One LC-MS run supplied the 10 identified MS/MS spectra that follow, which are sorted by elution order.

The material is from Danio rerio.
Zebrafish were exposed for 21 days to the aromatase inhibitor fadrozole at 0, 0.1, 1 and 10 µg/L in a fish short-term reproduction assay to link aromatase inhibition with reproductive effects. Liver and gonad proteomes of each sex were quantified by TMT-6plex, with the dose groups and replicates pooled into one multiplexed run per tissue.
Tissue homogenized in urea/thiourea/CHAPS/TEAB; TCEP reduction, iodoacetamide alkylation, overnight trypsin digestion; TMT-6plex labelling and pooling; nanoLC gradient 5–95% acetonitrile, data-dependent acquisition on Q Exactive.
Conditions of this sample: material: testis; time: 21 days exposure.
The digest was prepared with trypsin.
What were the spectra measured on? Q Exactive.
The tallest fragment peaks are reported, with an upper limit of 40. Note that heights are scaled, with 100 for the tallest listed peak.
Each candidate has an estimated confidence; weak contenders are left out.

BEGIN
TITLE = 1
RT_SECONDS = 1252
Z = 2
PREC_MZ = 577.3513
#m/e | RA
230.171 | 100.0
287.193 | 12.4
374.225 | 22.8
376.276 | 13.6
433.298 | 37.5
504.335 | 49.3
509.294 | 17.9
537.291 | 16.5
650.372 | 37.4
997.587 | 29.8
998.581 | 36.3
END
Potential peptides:
1. (tmt)-GSYLAGK(tmt) [0.99]
Peak labels:
intact tag: 230.171
b1: 287.193
b2: 374.225
y1: 376.276
y2: 433.298
y3: 504.335
a3: 509.294
b3: 537.291
b4: 650.372

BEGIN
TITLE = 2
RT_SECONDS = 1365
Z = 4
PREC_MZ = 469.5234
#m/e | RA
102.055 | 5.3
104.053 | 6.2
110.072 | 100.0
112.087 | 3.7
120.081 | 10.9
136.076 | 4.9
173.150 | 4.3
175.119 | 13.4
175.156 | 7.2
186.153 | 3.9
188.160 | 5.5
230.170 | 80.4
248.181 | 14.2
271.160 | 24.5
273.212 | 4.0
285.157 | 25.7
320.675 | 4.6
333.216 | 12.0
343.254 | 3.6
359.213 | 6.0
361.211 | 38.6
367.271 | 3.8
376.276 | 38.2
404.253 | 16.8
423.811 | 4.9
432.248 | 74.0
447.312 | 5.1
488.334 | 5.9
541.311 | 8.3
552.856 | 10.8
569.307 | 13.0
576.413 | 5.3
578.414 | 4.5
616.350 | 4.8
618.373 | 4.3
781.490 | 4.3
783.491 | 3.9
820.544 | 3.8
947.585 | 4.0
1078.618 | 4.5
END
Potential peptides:
1. (tmt)-MAHAMEEIK(tmt)K(tmt) [0.99]
Peak labels:
imm(E): 102.055
imm(M): 104.053
imm(H): 110.072
intact tag: 230.170
b3++: 285.157
b4++: 320.675
a1: 333.216
b1: 361.211
y2++: 367.271
y1: 376.276
a2: 404.253
y3++: 423.811
b2: 432.248
y4++: 488.334
a3: 541.311
y5++: 552.856
b3: 569.307
y6++: 618.373

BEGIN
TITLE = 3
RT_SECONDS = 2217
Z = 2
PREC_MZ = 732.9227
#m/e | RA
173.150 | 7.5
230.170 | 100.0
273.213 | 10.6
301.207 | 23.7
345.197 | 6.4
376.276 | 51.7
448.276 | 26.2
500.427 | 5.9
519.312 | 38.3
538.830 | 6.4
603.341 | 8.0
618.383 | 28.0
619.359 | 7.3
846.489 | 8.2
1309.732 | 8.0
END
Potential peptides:
1. (tmt)-AFAVIDQDK(tmt) [0.99]
Peak labels:
intact tag: 230.170
a1: 273.213
b1: 301.207
y1: 376.276
b2: 448.276
b3: 519.312
b4: 618.383
y3: 619.359
b6: 846.489

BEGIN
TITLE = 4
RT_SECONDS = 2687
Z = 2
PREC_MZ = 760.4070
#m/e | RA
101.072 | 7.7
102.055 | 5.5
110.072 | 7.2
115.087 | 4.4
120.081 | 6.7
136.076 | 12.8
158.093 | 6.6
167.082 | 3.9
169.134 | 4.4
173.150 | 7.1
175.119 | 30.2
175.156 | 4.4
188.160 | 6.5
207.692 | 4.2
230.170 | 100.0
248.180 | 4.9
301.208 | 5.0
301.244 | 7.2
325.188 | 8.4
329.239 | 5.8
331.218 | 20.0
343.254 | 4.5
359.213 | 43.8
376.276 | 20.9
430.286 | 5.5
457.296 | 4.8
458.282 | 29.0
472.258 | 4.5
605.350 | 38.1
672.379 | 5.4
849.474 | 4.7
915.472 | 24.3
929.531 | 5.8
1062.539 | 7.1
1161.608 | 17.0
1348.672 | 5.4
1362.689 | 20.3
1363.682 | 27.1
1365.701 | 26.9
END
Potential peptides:
1. (tmt)-EVFPVQMEGVR [0.99]
Peak labels:
imm(Q): 101.072
imm(E): 102.055
imm(F): 120.081
y1-NH3: 158.093
y1: 175.119
intact tag: 230.170
internal PVQ: 325.188
a1: 331.218
b1: 359.213
a2: 430.286
b2: 458.282
internal FPVQ: 472.258
b3: 605.350
y8: 915.472
b6: 929.531
y9: 1062.539
y10: 1161.608

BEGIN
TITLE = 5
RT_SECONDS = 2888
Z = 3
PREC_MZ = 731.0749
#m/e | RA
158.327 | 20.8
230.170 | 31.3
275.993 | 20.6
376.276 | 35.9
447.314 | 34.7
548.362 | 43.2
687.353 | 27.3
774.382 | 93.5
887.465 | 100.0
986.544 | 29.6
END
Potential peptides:
1. (tmt)-DVQDSLVISTEVQTAK(tmt) [0.90]
Peak labels:
intact tag: 230.170
y1: 376.276
y2: 447.314
y3: 548.362
b4: 687.353
b5: 774.382
b6: 887.465
b7: 986.544

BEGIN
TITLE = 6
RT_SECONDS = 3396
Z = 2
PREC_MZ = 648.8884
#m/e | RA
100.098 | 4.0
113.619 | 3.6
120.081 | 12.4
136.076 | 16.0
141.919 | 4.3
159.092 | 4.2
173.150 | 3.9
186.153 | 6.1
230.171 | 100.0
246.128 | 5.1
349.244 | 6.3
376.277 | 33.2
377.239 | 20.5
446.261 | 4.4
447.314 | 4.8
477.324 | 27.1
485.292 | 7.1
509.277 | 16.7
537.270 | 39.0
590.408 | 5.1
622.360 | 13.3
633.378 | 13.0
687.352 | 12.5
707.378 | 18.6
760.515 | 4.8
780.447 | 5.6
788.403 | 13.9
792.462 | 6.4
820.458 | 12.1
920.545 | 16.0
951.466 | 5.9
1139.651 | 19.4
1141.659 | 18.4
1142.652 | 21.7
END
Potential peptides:
1. (tmt)-FC(cam)IGLTK(tmt) [0.99]
Peak labels:
imm(F): 120.081
intact tag: 230.171
a1: 349.244
y1: 376.277
b1: 377.239
y2: 477.324
a2: 509.277
b2: 537.270
y3: 590.408
a3: 622.360
b4: 707.378
y5: 760.515
a5: 792.462
b5: 820.458
y6: 920.545
Looks chimeric with: (tmt)-SPASDTYIVFGEAK(tmt) (3+), giving y2 447.314, b3 485.292, y4 633.378, b5 687.352, y5 780.447, b6 788.403, b7 951.466

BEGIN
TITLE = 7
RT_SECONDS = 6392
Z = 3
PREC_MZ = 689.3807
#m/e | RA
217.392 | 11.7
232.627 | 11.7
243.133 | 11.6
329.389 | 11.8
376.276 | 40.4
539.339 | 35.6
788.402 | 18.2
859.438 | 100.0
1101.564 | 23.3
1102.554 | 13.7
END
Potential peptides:
1. (tmt)-DVNTEALEILEAYK(tmt) [0.90]
Peak labels:
internal LE: 243.133
y1: 376.276
y2: 539.339
b5: 788.402
b6: 859.438
b8: 1101.564

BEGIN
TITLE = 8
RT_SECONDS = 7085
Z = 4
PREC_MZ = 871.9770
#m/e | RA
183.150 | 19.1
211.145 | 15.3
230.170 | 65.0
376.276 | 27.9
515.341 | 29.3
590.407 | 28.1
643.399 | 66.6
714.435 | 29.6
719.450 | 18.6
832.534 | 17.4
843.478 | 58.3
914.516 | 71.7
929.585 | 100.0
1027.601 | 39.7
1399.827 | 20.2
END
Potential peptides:
1. (tmt)-TLAQAEALNSSC(cam)DLDVAINLNIPLETLK(tmt) [0.90]
Peak labels:
internal IP-CO: 183.150
internal IP: 211.145
intact tag: 230.170
y1: 376.276
b3: 515.341
y3: 590.407
b4: 643.399
b5: 714.435
y4: 719.450
y5: 832.534
b6: 843.478
b7: 914.516
y6: 929.585
b8: 1027.601

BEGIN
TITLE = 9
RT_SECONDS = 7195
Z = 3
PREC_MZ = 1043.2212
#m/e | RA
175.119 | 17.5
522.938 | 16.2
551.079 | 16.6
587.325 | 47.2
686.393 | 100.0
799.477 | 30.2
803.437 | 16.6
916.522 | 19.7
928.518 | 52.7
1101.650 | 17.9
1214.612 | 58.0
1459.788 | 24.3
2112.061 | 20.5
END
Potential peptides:
1. (tmt)-DELVLEGNDIELVSNSAALIQQATTVR [0.90]
Peak labels:
y1: 175.119
b3: 587.325
b4: 686.393
b5: 799.477
y7: 803.437
y8: 916.522
b6: 928.518
b9: 1214.612
y14: 1459.788

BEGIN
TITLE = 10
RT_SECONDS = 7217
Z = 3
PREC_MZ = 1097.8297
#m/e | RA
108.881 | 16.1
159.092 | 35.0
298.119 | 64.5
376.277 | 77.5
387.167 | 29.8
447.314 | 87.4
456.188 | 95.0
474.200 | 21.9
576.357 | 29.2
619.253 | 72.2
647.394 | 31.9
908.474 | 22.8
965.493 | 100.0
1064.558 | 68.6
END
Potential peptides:
1. (ac)-SWASYVENLMSDGSC(cam)QDAAIVGC(cam)TAEAK(tmt) [0.90]
Peak labels:
imm(W): 159.092
b2-H2O: 298.119
y1: 376.277
b3: 387.167
y2: 447.314
b4-H2O: 456.188
b4: 474.200
y3: 576.357
b5-H2O: 619.253
y4: 647.394
y6: 908.474
y7: 965.493
y8: 1064.558